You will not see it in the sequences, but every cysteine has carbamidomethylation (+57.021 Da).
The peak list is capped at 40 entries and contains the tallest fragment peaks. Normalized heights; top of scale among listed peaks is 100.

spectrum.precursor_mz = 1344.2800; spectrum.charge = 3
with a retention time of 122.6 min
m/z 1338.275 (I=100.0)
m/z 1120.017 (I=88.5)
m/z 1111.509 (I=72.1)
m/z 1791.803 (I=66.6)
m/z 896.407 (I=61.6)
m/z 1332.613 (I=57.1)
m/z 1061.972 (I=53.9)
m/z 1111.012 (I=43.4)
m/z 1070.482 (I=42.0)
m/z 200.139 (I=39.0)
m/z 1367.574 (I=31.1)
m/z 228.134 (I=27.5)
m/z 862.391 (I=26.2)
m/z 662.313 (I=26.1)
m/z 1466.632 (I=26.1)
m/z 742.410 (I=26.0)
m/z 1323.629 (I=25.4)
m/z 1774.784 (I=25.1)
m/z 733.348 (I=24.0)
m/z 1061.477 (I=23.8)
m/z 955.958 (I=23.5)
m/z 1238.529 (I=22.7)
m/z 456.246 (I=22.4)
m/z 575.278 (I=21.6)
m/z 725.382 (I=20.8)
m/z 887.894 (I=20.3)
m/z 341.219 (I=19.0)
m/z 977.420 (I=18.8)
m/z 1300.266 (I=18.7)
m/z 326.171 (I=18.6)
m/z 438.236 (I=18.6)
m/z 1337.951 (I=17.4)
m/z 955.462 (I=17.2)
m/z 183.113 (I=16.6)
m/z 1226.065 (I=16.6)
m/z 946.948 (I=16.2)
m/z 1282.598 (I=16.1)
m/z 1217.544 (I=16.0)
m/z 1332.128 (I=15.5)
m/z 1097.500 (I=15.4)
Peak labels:
ion	m/z
a2	200.139
b2	228.134
internal-PDL	326.171
b3	341.219
b4-H2O	438.236
b4	456.246
y5	575.278
y6	662.313
b7-NH3	725.382
y7	733.348
b7	742.410
y8	862.391
y16-NH3++	887.894
y16++	896.407
b17-NH3++	946.948
b17++	955.462
b17++ M+1	955.958
y9	977.420
b19-H2O++	1061.477
b19-NH3++	1061.972
b19++	1070.482
b20-H2O++	1111.012
b20-NH3++	1111.509
b20++	1120.017
b22-NH3++	1217.544
b22++	1226.065
y11	1238.529
b23++	1282.598
b24-NH3++	1323.629
b24++	1332.128
parent-H2O+++	1337.951
parent-NH3+++	1338.275
y12	1367.574
y13	1466.632
y16-NH3	1774.784
y16	1791.803
Shortlist: {"QVLDSKAPKPEDIDEEDDDVPDLVENFDEASKNEAN at M+1": "90%"}
Mods: none
Monoisotopic mass: 4028.8135 Da
Source protein: Transcription factor BTF3 homolog 4 (BTF3L4, Q96K17)
Position in protein: 123-158
Precursor neutral mass: 4029.818 Da (M+1 peak)

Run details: This sample is of Homo sapiens origin. Conditions of this sample: strain: K562; material: cytoplasmic fraction; extract: total protein; method: nanoLC-MS/MS Q Exactive Plus, data-dependent. Precursors were fragmented using HCD.